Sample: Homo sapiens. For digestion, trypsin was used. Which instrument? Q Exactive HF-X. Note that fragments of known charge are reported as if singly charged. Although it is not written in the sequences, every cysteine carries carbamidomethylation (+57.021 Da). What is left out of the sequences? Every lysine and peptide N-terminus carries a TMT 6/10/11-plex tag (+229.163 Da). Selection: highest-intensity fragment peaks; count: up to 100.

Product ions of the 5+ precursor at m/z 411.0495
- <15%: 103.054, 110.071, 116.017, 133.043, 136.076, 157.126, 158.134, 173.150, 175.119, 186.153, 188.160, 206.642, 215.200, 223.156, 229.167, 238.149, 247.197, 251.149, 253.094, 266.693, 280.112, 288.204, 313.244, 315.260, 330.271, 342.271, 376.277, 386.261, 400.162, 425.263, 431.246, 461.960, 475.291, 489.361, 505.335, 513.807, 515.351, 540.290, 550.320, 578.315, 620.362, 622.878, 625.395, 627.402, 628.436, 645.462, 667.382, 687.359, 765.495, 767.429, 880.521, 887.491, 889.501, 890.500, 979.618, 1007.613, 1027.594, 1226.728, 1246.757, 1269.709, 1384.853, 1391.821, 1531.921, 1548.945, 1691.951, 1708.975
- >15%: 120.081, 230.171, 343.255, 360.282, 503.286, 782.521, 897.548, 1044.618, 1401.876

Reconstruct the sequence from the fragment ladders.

A neutral mass of 2050.211 Da follows from the precursor at m/z 411.0495 with charge 5+.

Stepping through the y ions from the C-terminus, beginning from water plus a proton (19.018):
y1 376.277: +357.259 = K(+229.16)
y3 645.462: +269.185 = a gap (could be L/I + R, in either order)
y4 782.521: +137.059 = H
y5 897.548: +115.027 = D
y6 1044.618: +147.070 = F
y7 1401.876: +357.258 = K(+229.16)
y8 1548.945: +147.069 = F
y9 1708.975: +160.030 = C(+57.02)
Remainder from the last y ion to MH+: 342.24 = L/I with the terminal +229.16

The b series goes from the N-terminus, and its starting value is a proton (1.007):
b1 343.255: +342.248 = L/I with the terminal +229.16
b2 503.286: +160.031 = C(+57.02)
b4 1007.613: +504.327 = a gap (could be F + K(+229.16), in either order)
b6 1269.709: +262.096 = a gap (could be D + F, or M + M, in either order)

From these steps alone: LCFKFDH<269.185>K. L = Leu or Ile.

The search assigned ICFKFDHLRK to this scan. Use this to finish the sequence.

LR weighs 269.185, for the gap of 269.185.
The whole peptide comes to 2050.212 Da, against 2050.211 measured.

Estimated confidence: 0.99
Assigned peaks:
230.17: whole tag
120.08: imm. F
782.52: y4
1044.62: y6
503.29: b2
343.26: b1
1401.88: y7
897.55: y5
133.04: imm. C(cam)
376.28: y1
315.26: a1
110.07: imm. H
1007.61: b4
979.62: a4
1548.95: y8
765.50: y4-NH3
475.29: a2
620.36: internal KFD
645.46: y3
515.35: y2-NH3
628.44: y3-NH3
1027.59: y6-NH3
880.52: y5-NH3
253.09: internal DH
251.15: internal HL
1384.85: y7-NH3
513.81: y6-H2O²⁺
1269.71: b6
767.43: internal FKFD
400.16: internal FDH
223.16: internal HL-CO
1708.98: y9
1691.95: y9-NH3
505.34: internal FK
266.69: y2²⁺
1531.92: y8-NH3